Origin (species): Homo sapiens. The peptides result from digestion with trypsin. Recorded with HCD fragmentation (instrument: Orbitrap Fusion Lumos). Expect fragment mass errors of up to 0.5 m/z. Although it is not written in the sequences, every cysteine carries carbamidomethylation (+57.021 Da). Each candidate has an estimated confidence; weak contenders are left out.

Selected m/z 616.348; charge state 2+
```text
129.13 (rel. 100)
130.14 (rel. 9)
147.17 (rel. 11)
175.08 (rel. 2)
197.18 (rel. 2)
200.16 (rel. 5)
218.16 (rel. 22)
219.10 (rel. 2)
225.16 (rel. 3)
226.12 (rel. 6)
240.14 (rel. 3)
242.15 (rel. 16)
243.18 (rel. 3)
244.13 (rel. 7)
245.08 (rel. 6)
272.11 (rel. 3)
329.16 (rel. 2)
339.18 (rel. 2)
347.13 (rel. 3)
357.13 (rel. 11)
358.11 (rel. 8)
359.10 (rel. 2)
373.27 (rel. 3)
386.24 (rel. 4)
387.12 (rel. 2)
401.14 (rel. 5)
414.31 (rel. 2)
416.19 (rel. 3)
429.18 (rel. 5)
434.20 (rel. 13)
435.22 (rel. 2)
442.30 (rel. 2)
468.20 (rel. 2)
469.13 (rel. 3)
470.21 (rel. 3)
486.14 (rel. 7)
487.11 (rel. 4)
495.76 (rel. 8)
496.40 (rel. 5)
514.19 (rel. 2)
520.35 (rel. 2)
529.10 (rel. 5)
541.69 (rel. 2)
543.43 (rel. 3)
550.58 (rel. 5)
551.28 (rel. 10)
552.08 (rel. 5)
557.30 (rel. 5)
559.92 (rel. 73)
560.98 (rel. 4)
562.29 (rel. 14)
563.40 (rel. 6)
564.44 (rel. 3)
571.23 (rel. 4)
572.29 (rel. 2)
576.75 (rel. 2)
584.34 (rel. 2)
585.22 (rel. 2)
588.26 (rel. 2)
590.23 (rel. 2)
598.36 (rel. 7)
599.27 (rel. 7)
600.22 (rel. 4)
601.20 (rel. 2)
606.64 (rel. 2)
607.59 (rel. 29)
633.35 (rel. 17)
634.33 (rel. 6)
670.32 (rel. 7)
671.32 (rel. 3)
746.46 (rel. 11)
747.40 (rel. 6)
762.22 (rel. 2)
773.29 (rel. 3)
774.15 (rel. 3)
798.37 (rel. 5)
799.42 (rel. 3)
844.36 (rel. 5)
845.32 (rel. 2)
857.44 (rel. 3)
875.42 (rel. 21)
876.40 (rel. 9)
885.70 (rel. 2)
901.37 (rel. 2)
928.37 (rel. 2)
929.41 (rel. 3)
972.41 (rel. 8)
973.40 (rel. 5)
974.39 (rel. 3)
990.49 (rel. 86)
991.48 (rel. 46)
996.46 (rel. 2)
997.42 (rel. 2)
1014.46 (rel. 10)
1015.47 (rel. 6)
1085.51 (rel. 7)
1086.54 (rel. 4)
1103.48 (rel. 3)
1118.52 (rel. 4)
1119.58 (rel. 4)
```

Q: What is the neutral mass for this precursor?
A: 1230.681 Da, where the mass equals 2 times (m/z − 1.00728).

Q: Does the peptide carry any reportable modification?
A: The answer is no.

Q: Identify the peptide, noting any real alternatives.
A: IKDELAKSEAK
Est. probability: 99%
Other possibilities: nothing close

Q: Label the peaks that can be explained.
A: 129.13 y1-H2O | 147.17 y1 | 200.16 y2-H2O | 218.16 y2 | 225.16 b2-NH3 | 242.15 b2 | 339.18 b3-H2O | 347.13 y3 | 357.13 b3 | 416.19 y4-H2O | 434.20 y4 | 435.22 y4 M+1 | 468.20 b4-H2O | 469.13 b4-NH3 | 486.14 b4 | 495.76 y9²⁺ | 551.28 y10-H2O²⁺ or y10-NH3²⁺ | 559.92 y10²⁺ | 562.29 y5 | 563.40 y5 M+1 | 599.27 b5 | 607.59 p-H2O²⁺ | 633.35 y6 | 634.33 y6 M+1 | 670.32 b6 | 671.32 b6 M+1 | 746.46 y7 | 747.40 y7 M+1 | 798.37 b7 | 799.42 b7 M+1 | 875.42 y8 | 876.40 y8 M+1 | 972.41 y9-H2O | 990.49 y9 | 991.48 y9 M+1 | 996.46 b9-H2O | 1014.46 b9 | 1015.47 b9 M+1 | 1085.51 b10 | 1086.54 b10 M+1 | 1118.52 y10

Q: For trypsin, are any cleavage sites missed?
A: Yes, 2; the enzyme did not cut after K2 and K7.